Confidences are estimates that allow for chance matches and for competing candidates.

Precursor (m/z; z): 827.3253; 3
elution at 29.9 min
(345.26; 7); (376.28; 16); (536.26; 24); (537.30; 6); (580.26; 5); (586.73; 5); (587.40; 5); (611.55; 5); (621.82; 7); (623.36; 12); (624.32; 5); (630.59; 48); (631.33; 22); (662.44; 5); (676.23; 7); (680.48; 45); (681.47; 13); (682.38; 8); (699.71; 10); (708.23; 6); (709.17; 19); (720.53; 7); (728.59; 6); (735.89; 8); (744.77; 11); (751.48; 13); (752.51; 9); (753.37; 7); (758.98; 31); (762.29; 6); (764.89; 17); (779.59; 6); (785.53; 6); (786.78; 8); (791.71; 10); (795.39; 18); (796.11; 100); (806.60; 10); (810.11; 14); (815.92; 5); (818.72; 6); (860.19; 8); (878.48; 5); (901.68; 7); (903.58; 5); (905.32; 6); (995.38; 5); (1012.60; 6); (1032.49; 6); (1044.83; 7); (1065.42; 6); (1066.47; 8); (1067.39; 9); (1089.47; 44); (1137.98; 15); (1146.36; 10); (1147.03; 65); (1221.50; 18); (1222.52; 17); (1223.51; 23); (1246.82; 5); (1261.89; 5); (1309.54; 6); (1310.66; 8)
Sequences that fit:
#1 (+42.01)-M(+15.99)DPNC(+57.02)SC(+57.02)AAGVSC(+57.02)TC(+57.02)AGSC(+57.02)K(+229.16): 0.99
Chemical formula: C90[13C]4H155N28[15N]O37S6
Theoretical neutral mass: 2478.9567 Da
Explained intensity: 29%
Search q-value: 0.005
Species: Homo sapiens
Precursor neutral mass: 2478.954 Da
Residues the ladder does not order: D2-C5, S6-C7, G10-V11, S12-C13
Peak assignments:
630.59,y9++
680.48,y4+
536.26,y2+
1221.50,b11+
376.28,y1+
751.48,y5+
681.47,y4+ M+1
623.36,y3+
1146.36,y19++
676.23,b5+
1065.42,b9+
537.30,y2+ M+1
1012.60,y7+
785.53,b14++
905.32,b7-H2O+
779.59,y13++
624.32,y3+ M+1
662.44,y4-H2O+

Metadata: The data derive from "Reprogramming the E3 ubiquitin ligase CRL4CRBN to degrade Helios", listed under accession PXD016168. Derived from Homo sapiens. Experimental condition: run type: fraction series; strain: Jurkat; material: cells; health: T-cell acute lymphoblastic leukemia cell line; time: 4 hours; tmt channels: vehicle (DMSO) x3, ALV1 1 µM, ALV2 1 µM; fraction: 22. Digestion protease: trypsin. Precursors were fragmented using CID; instrument: Orbitrap Fusion Lumos. Expect fragment mass errors of up to 0.5 m/z.